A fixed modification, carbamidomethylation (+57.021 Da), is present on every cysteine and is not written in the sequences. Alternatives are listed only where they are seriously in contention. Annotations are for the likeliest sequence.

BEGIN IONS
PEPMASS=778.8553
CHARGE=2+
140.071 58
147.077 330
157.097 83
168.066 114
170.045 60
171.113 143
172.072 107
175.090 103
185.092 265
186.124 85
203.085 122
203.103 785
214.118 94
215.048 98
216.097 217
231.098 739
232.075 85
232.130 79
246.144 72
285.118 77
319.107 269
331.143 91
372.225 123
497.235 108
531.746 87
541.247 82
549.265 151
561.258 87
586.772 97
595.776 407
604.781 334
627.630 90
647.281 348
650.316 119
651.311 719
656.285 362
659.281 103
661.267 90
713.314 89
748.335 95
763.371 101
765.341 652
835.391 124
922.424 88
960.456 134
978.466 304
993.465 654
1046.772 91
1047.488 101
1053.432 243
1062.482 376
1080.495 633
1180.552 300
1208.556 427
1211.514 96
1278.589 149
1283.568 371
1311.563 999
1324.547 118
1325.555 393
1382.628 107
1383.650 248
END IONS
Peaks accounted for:
203.103: a2
231.098: b2
651.311: b5
993.465: b9
1080.495: b10
1208.556: b11
595.776: b11-H2O++
1062.482: y10
604.781: b11++
1180.552: a11
171.113: y2-H2O
835.391: b7
497.235: b9++
331.143: y3-H2O
922.424: b8
531.746: y10++
ID: TETYRPSSASQCVA
Estimated confidence: 0.99
Close rivals: none in contention
Formula: C63H101N19O25S; Theoretical neutral mass: 1555.6937 Da; Mass error: +1.5 ppm; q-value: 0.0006; From protein: Importin subunit beta-1 (Kpnb1, P70168); Location: 101-114; Species: Mus musculus

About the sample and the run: The peptides went into the measurement without being digested by a protease. The instrument used was Q Exactive.